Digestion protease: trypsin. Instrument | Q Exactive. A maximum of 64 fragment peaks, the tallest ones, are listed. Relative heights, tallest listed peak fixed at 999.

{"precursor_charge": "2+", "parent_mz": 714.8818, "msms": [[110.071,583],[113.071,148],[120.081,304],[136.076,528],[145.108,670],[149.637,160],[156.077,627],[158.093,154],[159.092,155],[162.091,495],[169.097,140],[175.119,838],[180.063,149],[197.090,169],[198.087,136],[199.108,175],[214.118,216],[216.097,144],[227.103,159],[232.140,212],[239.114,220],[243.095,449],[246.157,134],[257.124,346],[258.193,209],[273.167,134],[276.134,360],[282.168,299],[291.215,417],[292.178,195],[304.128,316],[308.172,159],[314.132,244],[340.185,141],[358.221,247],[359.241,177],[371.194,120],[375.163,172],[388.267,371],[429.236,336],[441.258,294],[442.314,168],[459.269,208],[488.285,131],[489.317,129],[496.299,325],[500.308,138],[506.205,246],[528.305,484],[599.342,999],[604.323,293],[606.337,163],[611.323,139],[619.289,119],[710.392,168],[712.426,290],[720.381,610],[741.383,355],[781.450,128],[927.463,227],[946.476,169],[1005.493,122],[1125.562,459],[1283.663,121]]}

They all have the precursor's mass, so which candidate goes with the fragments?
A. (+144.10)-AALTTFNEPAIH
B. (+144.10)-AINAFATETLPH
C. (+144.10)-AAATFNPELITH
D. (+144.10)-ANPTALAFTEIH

C. Matched fragment ions of the b and y series: 1 for A, 1 for B, 7 for C and 1 for D.

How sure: confident, 99%
Assignments: 110.071: imm H, 120.081: imm F, 145.108: cleaved tag, 156.077: y1, 239.114: y2-H2O, 257.124: y2, 340.185: int. PEL, 358.221: b3, 441.258: b4-H2O, 459.269: b4, 606.337: b5, 720.381: b6, 946.476: b8, 1125.562: y10-NH3